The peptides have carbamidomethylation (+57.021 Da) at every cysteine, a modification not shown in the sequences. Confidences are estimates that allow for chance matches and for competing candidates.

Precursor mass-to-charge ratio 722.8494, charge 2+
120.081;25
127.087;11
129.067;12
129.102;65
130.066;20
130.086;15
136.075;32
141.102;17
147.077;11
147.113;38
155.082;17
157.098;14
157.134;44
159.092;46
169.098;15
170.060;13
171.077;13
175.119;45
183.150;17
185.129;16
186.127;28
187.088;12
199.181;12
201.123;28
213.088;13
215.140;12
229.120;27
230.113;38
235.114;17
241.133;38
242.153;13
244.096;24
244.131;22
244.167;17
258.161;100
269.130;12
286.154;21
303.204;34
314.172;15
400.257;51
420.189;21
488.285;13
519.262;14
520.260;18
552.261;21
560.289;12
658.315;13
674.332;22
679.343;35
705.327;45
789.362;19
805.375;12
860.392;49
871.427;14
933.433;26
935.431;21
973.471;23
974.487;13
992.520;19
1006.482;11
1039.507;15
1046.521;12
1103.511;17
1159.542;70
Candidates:
* WVGEIADNCPGVK (confident)
PTMs: only the fixed ones | Formula: C63H97N17O20S | Mass error: +1.8 ppm | Matched intensity: 37% | Bonds covered: 9 of 12 | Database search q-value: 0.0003 | Measured neutral mass: 1443.684 Da | Residues whose order the peaks leave open: W1-V2, G3-E4, G11-V12
Peaks accounted for: a2 = 258.16 | y11 = 1159.54 | y1-H2O = 129.10 | y4 = 400.26 | y8 = 860.39 | immonium W = 159.09 | y1 = 147.11 | y3 = 303.20 | y9 = 973.47 | y6 = 674.33 | b2 = 286.15 | y7 = 789.36 | EIA internal = 314.17 | y1-NH3 = 130.09 | y5 = 560.29

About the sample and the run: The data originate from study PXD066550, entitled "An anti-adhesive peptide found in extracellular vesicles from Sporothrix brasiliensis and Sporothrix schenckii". Taxonomy: Sporothrix sp. Proteins were subjected to digestion with trypsin. Note that the data were acquired on Orbitrap Exploris 480 with HCD fragmentation.